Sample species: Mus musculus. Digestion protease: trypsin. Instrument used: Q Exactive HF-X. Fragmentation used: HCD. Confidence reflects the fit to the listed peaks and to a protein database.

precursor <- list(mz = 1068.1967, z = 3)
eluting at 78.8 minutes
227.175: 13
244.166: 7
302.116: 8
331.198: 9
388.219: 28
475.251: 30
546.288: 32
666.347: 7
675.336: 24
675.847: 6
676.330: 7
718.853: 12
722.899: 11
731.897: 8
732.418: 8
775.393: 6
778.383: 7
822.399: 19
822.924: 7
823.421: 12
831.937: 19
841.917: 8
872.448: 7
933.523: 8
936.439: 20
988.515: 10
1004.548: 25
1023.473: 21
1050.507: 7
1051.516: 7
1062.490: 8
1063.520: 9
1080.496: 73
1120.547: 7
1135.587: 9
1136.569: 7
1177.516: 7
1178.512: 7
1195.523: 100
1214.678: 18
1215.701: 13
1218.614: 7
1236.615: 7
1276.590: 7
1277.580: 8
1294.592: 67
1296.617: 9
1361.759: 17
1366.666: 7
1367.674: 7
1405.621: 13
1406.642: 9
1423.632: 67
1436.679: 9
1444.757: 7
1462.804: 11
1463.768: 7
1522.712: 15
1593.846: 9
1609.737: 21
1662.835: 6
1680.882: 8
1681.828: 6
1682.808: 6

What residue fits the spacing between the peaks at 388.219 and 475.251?
The gap comes to 87.032. The residue that fits is serine (S), residue mass 87.032.

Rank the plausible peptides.
#1 LISQTGPVHAPIFTMSVEVDGSNFEASGPSK, 99%

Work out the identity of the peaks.
1195.52 = y12 | 1080.50 = y11 | 1294.59 = y13 | 1423.63 = y14 | 546.29 = y6 | 475.25 = y5 | 388.22 = y4 | 1004.55 = b10 | 675.34 = y7 | 1023.47 = y10 | 1609.74 = y16 | 936.44 = y9 | 831.94 = b16-H2O²⁺ | 822.40 = y8 | 1214.68 = b12 | 1361.76 = b13 | 1522.71 = y15 | 1405.62 = y14-H2O | 227.18 = b2 | 722.90 = b14-H2O²⁺ | 1462.80 = b14 | 1593.85 = b15 | 331.20 = y3 | 1680.88 = b16 | 933.52 = b9 | 1062.49 = y11-H2O | 1276.59 = y13-H2O | 1178.51 = y12-H2O isotope | 1177.52 = y12-H2O

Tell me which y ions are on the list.
y3, y4, y5, y6, y7, y8, y9, y10, y11, y12, y13, y14, y15 and y16.